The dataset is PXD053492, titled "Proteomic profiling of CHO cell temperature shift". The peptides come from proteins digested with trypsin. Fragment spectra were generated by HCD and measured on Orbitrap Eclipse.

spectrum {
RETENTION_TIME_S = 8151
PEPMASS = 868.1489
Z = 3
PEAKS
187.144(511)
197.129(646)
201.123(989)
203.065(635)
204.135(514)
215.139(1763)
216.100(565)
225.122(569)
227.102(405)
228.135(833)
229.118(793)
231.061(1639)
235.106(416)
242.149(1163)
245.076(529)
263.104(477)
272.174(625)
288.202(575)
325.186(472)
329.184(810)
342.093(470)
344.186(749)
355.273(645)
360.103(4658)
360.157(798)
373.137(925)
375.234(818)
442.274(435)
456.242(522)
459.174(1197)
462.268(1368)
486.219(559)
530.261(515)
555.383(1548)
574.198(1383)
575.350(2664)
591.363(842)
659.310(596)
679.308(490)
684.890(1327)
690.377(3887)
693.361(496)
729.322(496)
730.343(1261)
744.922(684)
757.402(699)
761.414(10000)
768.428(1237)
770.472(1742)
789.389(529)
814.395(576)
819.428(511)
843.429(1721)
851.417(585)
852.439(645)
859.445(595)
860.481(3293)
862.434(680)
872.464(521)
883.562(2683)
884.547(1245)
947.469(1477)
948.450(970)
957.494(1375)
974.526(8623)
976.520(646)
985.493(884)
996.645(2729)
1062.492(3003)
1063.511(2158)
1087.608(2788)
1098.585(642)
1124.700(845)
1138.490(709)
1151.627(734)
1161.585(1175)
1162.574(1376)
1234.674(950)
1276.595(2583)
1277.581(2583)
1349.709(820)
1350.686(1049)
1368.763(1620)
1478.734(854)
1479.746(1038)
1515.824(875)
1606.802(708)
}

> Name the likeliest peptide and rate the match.
KIISLSQLLQEDFLNVADLSSLR, 99%

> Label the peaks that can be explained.
  288.202 y2
  375.234 y3
  462.268 y4
  575.350 y5
  690.377 y6
  761.414 y7
  860.481 y8
  974.526 y9
  1087.608 y10
  1234.674 y11
  1349.709 y12
  1478.734 y13
  1606.802 y14
  355.273 b3
  555.383 b5
  770.472 b7
  883.562 b8
  996.645 b9
  1124.700 b10
  1368.763 b12
  684.890 b12²⁺
  1515.824 b13
  957.494 y9-NH3
  201.123 internal-IS
  228.135 internal-LN
  229.118 internal-DL
  235.106 internal-DF-CO
  242.149 internal-QL
  245.076 internal-ED
  263.104 internal-DF
  329.184 internal-LSQ
  373.137 internal-QED
  486.219 internal-LQED
  1479.746 y13 isotope

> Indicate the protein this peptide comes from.
Proteasome activator complex subunit 2 (Psme2, G3HDE3), residues 39 to 61.

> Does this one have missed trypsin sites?
After K1; 1 in total.

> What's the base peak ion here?
The annotation at m/z 761.414 is y7, which stands for the last 7 residues (ADLSSLR), charge 1+.